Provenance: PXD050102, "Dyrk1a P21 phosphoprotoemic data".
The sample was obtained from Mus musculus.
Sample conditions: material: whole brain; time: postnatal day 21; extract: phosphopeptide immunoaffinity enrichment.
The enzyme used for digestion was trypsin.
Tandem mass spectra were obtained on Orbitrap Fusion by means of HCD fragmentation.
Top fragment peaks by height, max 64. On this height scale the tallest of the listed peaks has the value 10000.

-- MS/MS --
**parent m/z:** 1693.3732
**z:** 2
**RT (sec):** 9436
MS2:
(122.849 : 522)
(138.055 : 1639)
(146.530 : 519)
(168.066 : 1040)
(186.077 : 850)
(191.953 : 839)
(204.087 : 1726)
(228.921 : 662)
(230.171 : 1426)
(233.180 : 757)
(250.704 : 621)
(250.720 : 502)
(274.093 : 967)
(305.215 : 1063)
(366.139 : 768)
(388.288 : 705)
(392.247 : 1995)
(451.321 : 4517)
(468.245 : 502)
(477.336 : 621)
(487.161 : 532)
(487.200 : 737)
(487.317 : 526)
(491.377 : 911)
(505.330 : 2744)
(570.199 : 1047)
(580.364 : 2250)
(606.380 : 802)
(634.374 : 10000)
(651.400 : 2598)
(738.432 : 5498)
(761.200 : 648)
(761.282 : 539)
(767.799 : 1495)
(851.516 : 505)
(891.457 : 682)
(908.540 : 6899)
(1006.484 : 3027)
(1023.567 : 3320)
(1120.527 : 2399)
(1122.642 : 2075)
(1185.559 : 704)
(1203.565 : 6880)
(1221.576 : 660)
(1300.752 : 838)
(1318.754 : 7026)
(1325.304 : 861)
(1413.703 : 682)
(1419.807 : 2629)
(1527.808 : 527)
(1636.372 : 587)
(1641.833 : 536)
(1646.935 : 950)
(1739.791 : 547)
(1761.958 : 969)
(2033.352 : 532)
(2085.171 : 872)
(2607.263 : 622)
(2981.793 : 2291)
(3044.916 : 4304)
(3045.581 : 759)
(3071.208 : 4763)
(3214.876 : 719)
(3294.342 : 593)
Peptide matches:
1. (tmtpro)-SLEPC(cam)DNT(ph)PIIDNITPVVDGISAEK(tmtpro), 99%
Modifications: a TMTpro tag on the N-terminus, carbamidomethylation on C5, phosphorylation on T8 and a TMTpro tag on K25 | Formula: C131[13C]14H240N31[15N]4O52PS | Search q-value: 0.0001 | Neutral mass: 3384.732 Da
Marked peaks: y1 (451.32) | y2 (580.36) | y3 (651.40) | y4 (738.43) | y5 (851.52) | y6 (908.54) | y7 (1023.57) | y8 (1122.64) | y10 (1318.75) | y11 (1419.81) | y13 (1646.94) | y14 (1761.96) | y17 (2085.17) | b1 (392.25) | b2 (505.33) | b3 (634.37) | b5 (891.46) | b6 (1006.48) | b7 (1120.53) | b12 (1739.79) | y10-H2O (1300.75) | b2-H2O (487.32) | b8-H3PO4 (1203.57) | b10-H3PO4 (1413.70) | a2 (477.34) | a3 (606.38) | PVVDG internal (468.25) | PC(cam)DN internal (487.16) | tag ion (305.22)